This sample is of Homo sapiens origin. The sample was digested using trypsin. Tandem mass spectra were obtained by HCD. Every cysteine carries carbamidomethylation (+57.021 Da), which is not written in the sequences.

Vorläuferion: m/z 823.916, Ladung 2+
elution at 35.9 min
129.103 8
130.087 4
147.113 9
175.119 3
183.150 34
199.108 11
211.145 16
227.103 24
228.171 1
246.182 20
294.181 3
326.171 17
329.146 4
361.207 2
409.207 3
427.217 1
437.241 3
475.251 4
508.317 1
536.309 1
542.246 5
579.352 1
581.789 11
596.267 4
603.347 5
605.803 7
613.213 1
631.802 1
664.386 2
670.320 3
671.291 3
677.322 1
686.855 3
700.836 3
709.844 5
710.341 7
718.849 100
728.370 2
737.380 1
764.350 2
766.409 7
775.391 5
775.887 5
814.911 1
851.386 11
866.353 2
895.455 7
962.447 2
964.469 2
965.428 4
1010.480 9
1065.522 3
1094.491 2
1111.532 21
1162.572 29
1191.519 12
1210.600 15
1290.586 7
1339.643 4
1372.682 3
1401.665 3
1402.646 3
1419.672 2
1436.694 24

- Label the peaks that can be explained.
  y1-H2O+: 129.103
y1-NH3+: 130.087
y1+: 147.113
a2+: 183.150
internal PE-CO: 199.108
b2+: 211.145
internal PE: 227.103
y2-H2O+: 228.171
y2+: 246.182
internal PEV: 326.171
internal NDV: 329.146
y3+: 361.207
internal PEVT: 427.217
b4+: 437.241
y4+: 475.251
a5+: 508.317
b5+: 536.309
internal PEVTD: 542.246
y5+: 603.347
y10++: 605.803
y11++: 670.320
internal PEVTDE: 671.291
y12-H2O++: 709.844
y12-NH3++: 710.341
y12++: 718.849
y6+: 766.409
y13++: 775.391
y13++ iso1: 775.887
parent-H2O++: 814.911
y7+: 895.455
y8+: 1010.480
y9+: 1111.532
y10+: 1210.600
y11+: 1339.643
b12+: 1401.665
y12-NH3+: 1419.672
y12+: 1436.694

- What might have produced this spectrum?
  PLPEVTDEYKNDVK
Est. probability: 99%

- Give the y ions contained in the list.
  y1, y2, y3, y4, y5, y6, y7, y8, y9, y10, y11, y12 and y13.

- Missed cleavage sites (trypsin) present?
  1 found, after K10.